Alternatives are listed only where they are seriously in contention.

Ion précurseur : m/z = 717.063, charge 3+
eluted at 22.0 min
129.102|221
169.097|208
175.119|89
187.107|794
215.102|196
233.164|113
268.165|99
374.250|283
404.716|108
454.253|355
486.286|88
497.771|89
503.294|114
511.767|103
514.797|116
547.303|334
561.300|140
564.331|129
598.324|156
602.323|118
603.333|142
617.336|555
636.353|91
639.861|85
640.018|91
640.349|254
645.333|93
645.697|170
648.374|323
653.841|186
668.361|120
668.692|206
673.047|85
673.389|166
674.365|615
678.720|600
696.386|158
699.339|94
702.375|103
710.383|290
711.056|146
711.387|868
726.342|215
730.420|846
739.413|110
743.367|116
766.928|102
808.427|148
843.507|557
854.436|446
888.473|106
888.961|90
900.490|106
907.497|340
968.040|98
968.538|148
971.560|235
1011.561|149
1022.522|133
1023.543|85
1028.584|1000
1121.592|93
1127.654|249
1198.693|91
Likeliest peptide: DVPREEKPAVGQLLNEARK [confident, 99%]
Modified residues: none | Molecular formula: C92H157N29O30 | Calculated monoisotopic mass: 2148.1651 Da | Backbone bonds with an ion: 13 of 18 | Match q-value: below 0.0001 | Protein match: Phenylalanine--tRNA ligase alpha subunit (pheS, B2UP39) | Protein's organism: Akkermansia muciniphila | Observed mass: 2148.167 Da
Ions assigned:
129.102|221 = y1-H2O
169.097|208 = internal-PA
175.119|89 = n/a
187.107|794 = a2
215.102|196 = b2
233.164|113 = n/a
268.165|99 = internal-PAV
374.250|283 = y3
404.716|108 = n/a
454.253|355 = n/a
486.286|88 = y8++
497.771|89 = n/a
503.294|114 = y4
511.767|103 = b9++
514.797|116 = y9++
547.303|334 = n/a
561.300|140 = b10++
564.331|129 = y10++
598.324|156 = n/a
602.323|118 = n/a
603.333|142 = n/a
617.336|555 = y5
636.353|91 = n/a
639.861|85 = y12-NH3++
640.018|91 = n/a
640.349|254 = n/a
645.333|93 = b12-NH3++
645.697|170 = y17+++
648.374|323 = y12++
653.841|186 = b12++
668.361|120 = n/a
668.692|206 = n/a
673.047|85 = n/a
673.389|166 = n/a
674.365|615 = n/a
678.720|600 = y18+++
696.386|158 = n/a
699.339|94 = n/a
702.375|103 = n/a
710.383|290 = b13++
711.056|146 = p-H2O+++
711.387|868 = p-NH3+++
726.342|215 = b6
730.420|846 = y6
739.413|110 = n/a
743.367|116 = n/a
766.928|102 = b14++
808.427|148 = n/a
843.507|557 = y7
854.436|446 = b7
888.473|106 = b16++
888.961|90 = n/a
900.490|106 = n/a
907.497|340 = n/a
968.040|98 = y17++
968.538|148 = y17++ iso1
971.560|235 = y8
1011.561|149 = y9-NH3
1022.522|133 = b9
1023.543|85 = n/a
1028.584|1000 = y9
1121.592|93 = b10
1127.654|249 = y10
1198.693|91 = y11

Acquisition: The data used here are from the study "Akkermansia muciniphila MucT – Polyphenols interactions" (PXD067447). Sample source (organism): Akkermansia muciniphila ATCC BAA-835. Conditions of this sample: strain: MucT (ATCC BAA-835); material: cells; medium: basal medium; treatment: vehicle control; time: 21 h. The proteins underwent trypsin digestion. Instrument: Orbitrap Exploris 480 (fragmentation by HCD).